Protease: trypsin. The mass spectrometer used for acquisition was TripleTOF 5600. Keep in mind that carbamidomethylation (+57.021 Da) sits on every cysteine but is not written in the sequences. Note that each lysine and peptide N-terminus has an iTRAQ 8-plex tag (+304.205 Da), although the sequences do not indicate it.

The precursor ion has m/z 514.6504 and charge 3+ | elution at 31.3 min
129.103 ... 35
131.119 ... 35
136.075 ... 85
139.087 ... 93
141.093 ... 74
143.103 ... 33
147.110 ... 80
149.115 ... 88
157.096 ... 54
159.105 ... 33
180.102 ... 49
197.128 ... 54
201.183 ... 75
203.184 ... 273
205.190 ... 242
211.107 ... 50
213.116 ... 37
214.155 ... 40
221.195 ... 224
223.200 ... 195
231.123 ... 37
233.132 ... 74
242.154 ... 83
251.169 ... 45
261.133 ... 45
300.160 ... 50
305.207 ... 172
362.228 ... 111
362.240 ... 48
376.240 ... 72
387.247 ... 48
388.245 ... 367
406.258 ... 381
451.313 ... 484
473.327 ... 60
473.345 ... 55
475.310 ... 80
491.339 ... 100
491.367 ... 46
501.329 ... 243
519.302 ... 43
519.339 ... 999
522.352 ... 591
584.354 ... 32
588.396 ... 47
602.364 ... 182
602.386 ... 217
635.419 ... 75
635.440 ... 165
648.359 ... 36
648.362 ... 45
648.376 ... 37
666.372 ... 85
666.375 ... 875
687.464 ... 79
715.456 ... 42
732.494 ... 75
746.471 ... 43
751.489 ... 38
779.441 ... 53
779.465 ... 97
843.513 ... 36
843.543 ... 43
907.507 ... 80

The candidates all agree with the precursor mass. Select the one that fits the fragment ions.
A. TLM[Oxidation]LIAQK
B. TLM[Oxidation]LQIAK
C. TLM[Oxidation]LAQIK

Answer B: TLM[Oxidation]LQIAK.

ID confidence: 99%
Explained peaks: 451.313: y1, 522.352: y2, 635.440: y3, 406.258: b1, 519.339: b2, 666.375: b3, 779.465: b4, 907.507: b5, 746.471: y4-17, 501.329: b2-18, 648.376: b3-18, 715.456: b4-64, 843.513: b5-64, 491.339: a2